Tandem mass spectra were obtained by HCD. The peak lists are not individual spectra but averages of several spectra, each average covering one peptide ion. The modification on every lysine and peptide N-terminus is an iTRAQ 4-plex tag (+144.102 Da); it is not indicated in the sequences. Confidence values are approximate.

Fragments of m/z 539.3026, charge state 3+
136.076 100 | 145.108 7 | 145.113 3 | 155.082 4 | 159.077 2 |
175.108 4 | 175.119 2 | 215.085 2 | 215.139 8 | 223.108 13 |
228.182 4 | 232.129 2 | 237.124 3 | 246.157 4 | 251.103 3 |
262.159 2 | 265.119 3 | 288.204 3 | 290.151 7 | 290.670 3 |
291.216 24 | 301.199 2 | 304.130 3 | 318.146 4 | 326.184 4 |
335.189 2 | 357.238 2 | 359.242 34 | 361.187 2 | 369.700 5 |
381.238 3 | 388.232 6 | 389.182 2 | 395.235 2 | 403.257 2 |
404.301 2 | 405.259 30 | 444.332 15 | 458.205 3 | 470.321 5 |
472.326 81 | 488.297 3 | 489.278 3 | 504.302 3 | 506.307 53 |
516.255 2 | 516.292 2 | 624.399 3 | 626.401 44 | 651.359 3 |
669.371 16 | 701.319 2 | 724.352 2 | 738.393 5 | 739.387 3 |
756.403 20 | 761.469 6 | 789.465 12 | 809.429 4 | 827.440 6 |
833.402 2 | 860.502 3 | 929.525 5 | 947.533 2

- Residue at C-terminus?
  K, lysine.

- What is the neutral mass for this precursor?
  Evaluating 3 × (m/z − 1.00728) gives 1614.886 Da.

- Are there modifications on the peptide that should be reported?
  Negative.

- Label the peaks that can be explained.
  136.08 immonium Y, 145.11 cleaved tag, 155.08 internal-PG, 159.08 internal-AS, 223.11 internal-SY-CO, 237.12 internal-YT-CO, 246.16 b1, 251.10 internal-SY, 265.12 internal-YT, 291.22 y1, 318.15 internal-PGY, 326.18 y4-H2O^2, 335.19 y4^2, 359.24 b2, 369.70 y5-H2O^2, 388.23 y2-NH3, 389.18 internal-PGYA, 405.26 y2, 444.33 a3, 472.33 b3, 488.30 y3-H2O, 489.28 y3-NH3, 506.31 y3, 626.40 b5, 651.36 y4-H2O, 669.37 y4, 738.39 y5-H2O, 739.39 y5-H2O isotope, 756.40 y5, 761.47 a6, 789.47 b6, 809.43 y6-H2O, 827.44 y6, 860.50 b7, 929.53 b8-H2O, 947.53 b8

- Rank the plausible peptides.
  TLIPGYASYTNK - confident, 99%

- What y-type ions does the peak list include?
  y1, y2, y3, y4, y5 and y6.

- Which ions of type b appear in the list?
  b1, b2, b3, b5, b6, b7 and b8.

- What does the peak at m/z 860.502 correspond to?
  The ion observed at m/z 860.502 is b7. It represents the first 7 residues (TLIPGYA), charge 1+.

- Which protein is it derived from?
  Merozoite surface protein P41 (PF41, Q8I1Y0), residues 312 to 323.